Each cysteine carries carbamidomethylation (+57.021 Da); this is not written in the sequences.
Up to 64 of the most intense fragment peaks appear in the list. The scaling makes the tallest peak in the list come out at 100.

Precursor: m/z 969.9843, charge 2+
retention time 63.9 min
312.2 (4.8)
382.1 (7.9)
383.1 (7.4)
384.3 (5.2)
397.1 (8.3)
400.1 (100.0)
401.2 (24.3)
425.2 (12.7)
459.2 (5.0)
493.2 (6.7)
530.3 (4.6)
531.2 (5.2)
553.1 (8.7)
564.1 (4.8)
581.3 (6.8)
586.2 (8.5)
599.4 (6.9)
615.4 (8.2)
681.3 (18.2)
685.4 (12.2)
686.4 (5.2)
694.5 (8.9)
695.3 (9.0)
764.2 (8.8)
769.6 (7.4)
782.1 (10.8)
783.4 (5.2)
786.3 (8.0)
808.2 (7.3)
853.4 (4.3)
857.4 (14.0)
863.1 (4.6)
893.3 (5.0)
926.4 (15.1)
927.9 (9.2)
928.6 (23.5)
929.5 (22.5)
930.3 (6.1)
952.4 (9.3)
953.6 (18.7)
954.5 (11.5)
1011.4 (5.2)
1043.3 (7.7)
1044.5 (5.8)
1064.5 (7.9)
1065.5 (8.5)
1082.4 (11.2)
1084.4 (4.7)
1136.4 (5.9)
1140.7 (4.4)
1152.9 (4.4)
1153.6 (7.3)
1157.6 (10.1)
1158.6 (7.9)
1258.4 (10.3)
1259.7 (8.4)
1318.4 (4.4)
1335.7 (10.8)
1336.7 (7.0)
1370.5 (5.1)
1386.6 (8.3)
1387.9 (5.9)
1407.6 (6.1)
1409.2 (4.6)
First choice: (-17.03)-QAELQQTNDAATVADPRK
Assignment confidence: very strong
Runners-up: none close
Mods: cyclisation to pyroglutamate on the N-terminus | Precursor mass error: +5.0 ppm | Order not fixed by the main ion series: Q1-L4, A14-D15, P16-K18
Ion assignments:
y(3)-18 382.1
a(4) 397.1
y(3) 400.1
y(3) isotope 401.2
b(4) 425.2
b(5) 553.1
y(5) 586.2
b(6) 681.3
y(6) 685.4
y(6) isotope 686.4
b(7)-18 764.2
b(7) 782.1
y(7) 786.3
y(8) 857.4
y(9) 928.6
b(9) 1011.4
y(10) 1043.3
y(10) isotope 1044.5
b(10)-18 1064.5
b(10)-17 1065.5
b(10) 1082.4
b(11)-17 1136.4
b(11) 1153.6
y(11) 1157.6
y(11) isotope 1158.6
y(12) 1258.4
b(13)-18 1335.7
b(13)-18 isotope 1336.7
y(13) 1386.6
b(14)-17 1407.6

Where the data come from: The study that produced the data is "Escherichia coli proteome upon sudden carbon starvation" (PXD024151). Sample from Escherichia coli. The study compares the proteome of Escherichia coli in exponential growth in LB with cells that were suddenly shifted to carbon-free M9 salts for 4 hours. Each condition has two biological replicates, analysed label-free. Sample details: material: cells. The sample was digested using trypsin. MS2 spectra: CID, acquired on LTQ Orbitrap Elite. Fragment masses are of low resolution, good to about 0.5 m/z.